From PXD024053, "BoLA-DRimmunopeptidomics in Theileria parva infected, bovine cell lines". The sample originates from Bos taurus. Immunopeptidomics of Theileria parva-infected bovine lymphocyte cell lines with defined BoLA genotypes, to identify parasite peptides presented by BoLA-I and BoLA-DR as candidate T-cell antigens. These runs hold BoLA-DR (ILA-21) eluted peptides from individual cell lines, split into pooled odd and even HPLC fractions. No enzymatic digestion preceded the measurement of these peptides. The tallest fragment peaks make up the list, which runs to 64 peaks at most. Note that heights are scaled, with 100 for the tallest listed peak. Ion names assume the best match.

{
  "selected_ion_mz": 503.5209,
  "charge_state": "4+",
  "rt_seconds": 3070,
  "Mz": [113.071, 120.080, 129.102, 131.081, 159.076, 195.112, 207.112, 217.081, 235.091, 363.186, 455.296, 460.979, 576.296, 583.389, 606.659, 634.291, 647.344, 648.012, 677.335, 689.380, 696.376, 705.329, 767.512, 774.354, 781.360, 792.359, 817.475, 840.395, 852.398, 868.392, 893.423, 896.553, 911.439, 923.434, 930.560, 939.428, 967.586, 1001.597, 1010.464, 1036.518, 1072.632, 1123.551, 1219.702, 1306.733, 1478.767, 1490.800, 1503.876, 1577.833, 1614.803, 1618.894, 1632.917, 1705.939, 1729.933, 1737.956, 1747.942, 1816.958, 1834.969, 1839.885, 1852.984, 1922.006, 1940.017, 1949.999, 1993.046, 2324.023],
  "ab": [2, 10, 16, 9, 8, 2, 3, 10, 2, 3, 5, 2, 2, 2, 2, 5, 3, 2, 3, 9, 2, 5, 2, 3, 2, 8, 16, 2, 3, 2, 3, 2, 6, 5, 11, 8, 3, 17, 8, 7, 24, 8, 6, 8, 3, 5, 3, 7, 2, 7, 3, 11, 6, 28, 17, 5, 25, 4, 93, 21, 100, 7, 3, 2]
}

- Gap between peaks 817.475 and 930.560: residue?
  Between the peaks lies a gap of 113.085, matching leucine or isoleucine (L/I), for which the residue mass is 113.084.

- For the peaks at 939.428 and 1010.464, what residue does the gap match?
  Observed difference: 71.036. Matching residue: alanine (A). Residue mass: 71.037.

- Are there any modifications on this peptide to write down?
  No.

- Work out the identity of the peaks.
  235.091  y2
363.186  y3
576.296  y5
689.380  y6
817.475  y7
930.560  y8
1001.597  y9
1072.632  y10
1219.702  y11
1306.733  y12
1737.956  y16
1852.984  y17
1940.017  y18
647.344  y18 3+
159.076  b2
634.291  b6
705.329  b7
792.359  b8
939.428  b9
1010.464  b10
217.081  y2-H2O
1834.969  y17-H2O
1922.006  y18-H2O
774.354  b8-H2O
131.081  a2
677.335  a7
911.439  a9
455.296  KINV internal
120.080  Imm-F

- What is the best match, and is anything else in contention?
  ASDGRFASFAAIKINVKES [0.99]

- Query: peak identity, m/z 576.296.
  mz=576.296; ion=y5; description=the last 5 residues (NVKES), charge 1+

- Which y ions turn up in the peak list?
  y2, y3, y5, y6, y7, y8, y9, y10, y11, y12, y16, y17 and y18.

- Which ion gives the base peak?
  Assignment for m/z 1940.017: y18, i.e. the last 18 residues (SDGRFASFAAIKINVKES), charge 1+.

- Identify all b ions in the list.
  b2, b6, b7, b8, b9 and b10.